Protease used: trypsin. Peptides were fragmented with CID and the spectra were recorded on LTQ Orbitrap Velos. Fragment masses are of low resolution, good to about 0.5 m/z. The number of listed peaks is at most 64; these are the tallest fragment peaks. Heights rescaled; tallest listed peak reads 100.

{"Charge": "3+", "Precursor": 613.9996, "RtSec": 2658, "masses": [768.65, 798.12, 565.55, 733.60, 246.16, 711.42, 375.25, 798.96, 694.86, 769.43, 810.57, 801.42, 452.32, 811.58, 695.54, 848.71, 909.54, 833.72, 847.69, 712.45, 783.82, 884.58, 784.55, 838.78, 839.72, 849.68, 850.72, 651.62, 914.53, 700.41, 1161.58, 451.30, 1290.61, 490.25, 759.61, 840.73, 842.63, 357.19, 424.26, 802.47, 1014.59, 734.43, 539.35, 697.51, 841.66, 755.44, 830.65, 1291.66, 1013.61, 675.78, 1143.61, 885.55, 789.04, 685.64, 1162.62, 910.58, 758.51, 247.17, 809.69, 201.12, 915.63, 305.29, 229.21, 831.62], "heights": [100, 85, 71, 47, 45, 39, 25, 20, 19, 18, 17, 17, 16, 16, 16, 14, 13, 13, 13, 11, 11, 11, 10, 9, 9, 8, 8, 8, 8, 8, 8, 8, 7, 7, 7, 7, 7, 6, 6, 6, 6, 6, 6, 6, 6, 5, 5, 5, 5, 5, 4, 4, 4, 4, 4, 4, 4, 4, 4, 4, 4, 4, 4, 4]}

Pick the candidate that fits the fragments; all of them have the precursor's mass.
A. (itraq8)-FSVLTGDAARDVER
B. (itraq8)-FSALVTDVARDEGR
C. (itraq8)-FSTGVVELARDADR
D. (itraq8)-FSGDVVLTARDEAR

It's D: (itraq8)-FSGDVVLTARDEAR.

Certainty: firm, 99%
Peaks accounted for: y(2)-NH3+ = 229.21, y(2)+ = 246.16, y(3)-H2O+ = 357.19, y(3)+ = 375.25, a(1)+ = 424.26, b(1)+ = 452.32, y(4)+ = 490.25, b(2)+ = 539.35, y(10)++ = 565.55, y(12)++ = 651.62, y(13)++ = 694.86, y(6)-NH3+ = 700.41, b(4)+ = 711.42, b(4)+ isotope = 712.45, b(11)++ = 733.60, b(12)-H2O++ = 789.04, b(12)++ = 798.12, y(7)-NH3+ = 801.42, y(7)-NH3+ isotope = 802.47, b(5)+ = 810.57, b(13)++ = 833.72, b(6)+ = 909.54, b(6)+ isotope = 910.58, y(8)-NH3+ = 914.53, y(8)-NH3+ isotope = 915.63, y(9)-NH3+ = 1013.61